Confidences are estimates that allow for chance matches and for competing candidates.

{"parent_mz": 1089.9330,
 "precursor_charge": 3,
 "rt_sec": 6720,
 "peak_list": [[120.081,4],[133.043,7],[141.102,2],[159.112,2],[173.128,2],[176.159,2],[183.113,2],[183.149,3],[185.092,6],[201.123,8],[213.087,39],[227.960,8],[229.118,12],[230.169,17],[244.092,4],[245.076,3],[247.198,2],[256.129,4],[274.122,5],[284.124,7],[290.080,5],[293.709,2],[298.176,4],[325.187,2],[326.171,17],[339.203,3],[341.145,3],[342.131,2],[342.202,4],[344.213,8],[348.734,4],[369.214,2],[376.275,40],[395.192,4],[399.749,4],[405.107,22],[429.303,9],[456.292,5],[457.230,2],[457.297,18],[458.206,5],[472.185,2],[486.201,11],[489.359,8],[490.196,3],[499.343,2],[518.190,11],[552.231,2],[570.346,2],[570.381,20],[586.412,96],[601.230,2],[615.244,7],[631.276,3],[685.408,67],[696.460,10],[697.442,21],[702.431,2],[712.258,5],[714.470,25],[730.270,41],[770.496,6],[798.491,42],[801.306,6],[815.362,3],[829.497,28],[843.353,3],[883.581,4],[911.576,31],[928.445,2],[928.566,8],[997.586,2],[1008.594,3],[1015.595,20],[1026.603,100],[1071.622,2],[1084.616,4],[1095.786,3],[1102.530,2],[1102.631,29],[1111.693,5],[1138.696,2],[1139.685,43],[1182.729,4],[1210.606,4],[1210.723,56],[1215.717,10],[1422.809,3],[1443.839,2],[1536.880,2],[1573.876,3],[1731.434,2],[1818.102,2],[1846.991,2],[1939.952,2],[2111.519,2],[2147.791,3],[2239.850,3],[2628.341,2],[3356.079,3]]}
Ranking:
1. [+229.1629]-NLIDLIDLAPDLC[+57.0215]EDLLSSVDQPLK[+229.1629] [near certain]
Chemical formula: C139[13C]8H245N31[15N]2O47S
Calculated mass: 3266.7725 Da
Explained intensity: 87%
Bonds covered: 19 of 24
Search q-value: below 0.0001
Ion assignments: 1026.603 [b7] | 586.412 [y3] | 685.408 [b4] | 1210.723 [b9] | 1139.685 [b8] | 798.491 [b5] | 730.270 [int(PDLC[+57.0215]ED)] | 376.275 [y1] | 213.087 [int(PD)] | 911.576 [b6] | 1102.631 [y8] | 829.497 [y5] | 714.470 [y4] | 405.107 [int(C[+57.0215]ED)] | 697.442 [y4-NH3] | 1015.595 [y7] | 570.381 [b3] | 457.297 [b2] | 230.169 [cleaved tag] | 326.171 [int(PDL)] | 229.118 [int(ID)] | 518.190 [int(DLC[+57.0215]E)] | 486.201 [int(PDLC[+57.0215])] | 696.460 [y4-H2O] | 1215.717 [y9] | 429.303 [a2] | 344.213 [b1] | 489.359 [y2] | 928.566 [y6] | 201.123 [int(LS)] | 284.124 [int(APD)] | 133.043 [imm C(cam)] | 615.244 [int(PDLC[+57.0215]E)] | 185.092 [int(PD-CO)] | 770.496 [a5] | 290.080 [int(C[+57.0215]E)] | 274.122 [int(LC[+57.0215])] | 1111.693 [a8] | 1182.729 [a9] | 244.092 [int(DQ)] | 342.202 [int(LID)] | 1084.616 [y8-H2O] | 883.581 [a6] | 1008.594 [b7-H2O] | 1422.809 [b11] | 245.076 [int(ED)] | 339.203 [int(QPL)] | 341.145 [int(DQP)] | 997.586 [y7-H2O] | 457.230 [int(DLID)] | 183.113 [int(LS-H2O)] | 293.709 [y3++] | 173.128 [int(LS-CO)]

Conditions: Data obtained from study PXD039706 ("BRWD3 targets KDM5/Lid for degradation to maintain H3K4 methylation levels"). Source organism: Drosophila melanogaster. Sample details: material: embryos; time: 18-24 h after egg laying; extract: anti-HA immunoprecipitation; mixed conditions: BRWD3-HA IP and Oregon-R control IP, 3 replicates each. Proteolysis: trypsin. Fragmentation was carried out by HCD, with Orbitrap Fusion as the instrument.